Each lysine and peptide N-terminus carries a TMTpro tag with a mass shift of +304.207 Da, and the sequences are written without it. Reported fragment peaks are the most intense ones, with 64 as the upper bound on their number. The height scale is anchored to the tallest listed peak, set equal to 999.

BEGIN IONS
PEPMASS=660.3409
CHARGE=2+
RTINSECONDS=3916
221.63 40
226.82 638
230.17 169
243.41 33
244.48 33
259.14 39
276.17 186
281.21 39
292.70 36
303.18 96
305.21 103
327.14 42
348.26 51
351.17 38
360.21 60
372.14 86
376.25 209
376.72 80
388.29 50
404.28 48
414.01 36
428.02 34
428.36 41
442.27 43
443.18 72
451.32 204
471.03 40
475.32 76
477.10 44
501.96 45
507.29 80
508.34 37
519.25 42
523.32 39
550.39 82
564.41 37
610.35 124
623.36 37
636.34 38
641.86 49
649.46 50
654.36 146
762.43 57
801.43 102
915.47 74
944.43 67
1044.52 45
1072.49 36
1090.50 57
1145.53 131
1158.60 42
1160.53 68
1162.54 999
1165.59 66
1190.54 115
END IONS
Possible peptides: {"AMFFNETR": 0.99}
PTMs: only the fixed ones
Formula: C53[13C]7H91N13[15N]2O16S
Precursor error: +0.6 ppm
Share of listed intensity explained: 21%
Bonds covered: 6 of 7
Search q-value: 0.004
Protein: L,D-TPase catalytic domain-containing protein (Bd3741, Q6MH22)
Location: 171-178
Cleavage: one end was not made by the enzyme
Ion assignments:
276.17 y2+
519.25 y4+
944.43 y7+
376.25 b1+
507.29 b2+
654.36 b3+
801.43 b4+
915.47 b5+
1044.52 b6+
259.14 y2-NH3+
348.26 a1+
305.21 tag ion

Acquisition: Enzyme used for proteolysis: trypsin. Measurements were performed with Orbitrap Fusion Lumos as the instrument.